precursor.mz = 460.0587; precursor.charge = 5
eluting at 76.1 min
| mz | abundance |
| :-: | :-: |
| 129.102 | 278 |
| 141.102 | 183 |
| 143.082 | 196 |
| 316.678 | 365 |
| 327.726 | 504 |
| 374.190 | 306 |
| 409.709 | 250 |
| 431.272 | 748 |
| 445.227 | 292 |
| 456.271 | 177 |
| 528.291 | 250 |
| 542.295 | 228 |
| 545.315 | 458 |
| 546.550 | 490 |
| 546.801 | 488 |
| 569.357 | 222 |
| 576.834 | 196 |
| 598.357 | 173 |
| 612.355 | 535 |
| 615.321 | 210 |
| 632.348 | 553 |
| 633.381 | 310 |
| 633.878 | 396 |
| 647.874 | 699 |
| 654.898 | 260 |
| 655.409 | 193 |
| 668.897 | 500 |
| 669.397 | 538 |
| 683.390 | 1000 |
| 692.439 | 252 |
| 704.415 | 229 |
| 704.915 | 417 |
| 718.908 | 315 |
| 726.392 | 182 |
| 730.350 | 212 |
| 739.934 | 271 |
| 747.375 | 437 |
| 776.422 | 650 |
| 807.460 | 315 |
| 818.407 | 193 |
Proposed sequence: LWRLLAERLNAAAADSNGARK (very high, 99%)
Modified residues: none; Formula: C99H166N34O29; Theoretical neutral mass: 2295.2560 Da; Error: +0.5 ppm; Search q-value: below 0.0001; Source protein: Regulatory protein zeste (LOC113498421, A0A7E5W0Y7); Organism: Trichoplusia ni
Assigned peaks: 431.272 y4; 632.348 y6; 669.397 b11²⁺+i; 668.897 b11²⁺; 545.315 y5; 747.375 y7; 633.878 b10²⁺+i; 316.678 y6²⁺; 633.381 b10²⁺; 374.190 y7²⁺; 445.227 y9²⁺; 129.102 y1-H2O; 739.934 b13²⁺; 409.709 y8²⁺; 528.291 y5-NH3; 704.415 b12²⁺; 569.357 b4; 730.350 y7-NH3; 615.321 y6-NH3; 143.082 int AA; 818.407 y8; 456.271 b3

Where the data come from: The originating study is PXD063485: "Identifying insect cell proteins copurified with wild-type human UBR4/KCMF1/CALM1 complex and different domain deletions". Species of origin: Trichoplusia ni. Recorded for this sample: strain: High Five cells; material: purified recombinant human UBR4/KCMF1/CALM1 complex with copurified insect proteins; extract: HisTrap affinity and size-exclusion purification. Proteins were proteolysed with trypsin. Fragmentation by HCD; spectra measured on Orbitrap Exploris 480.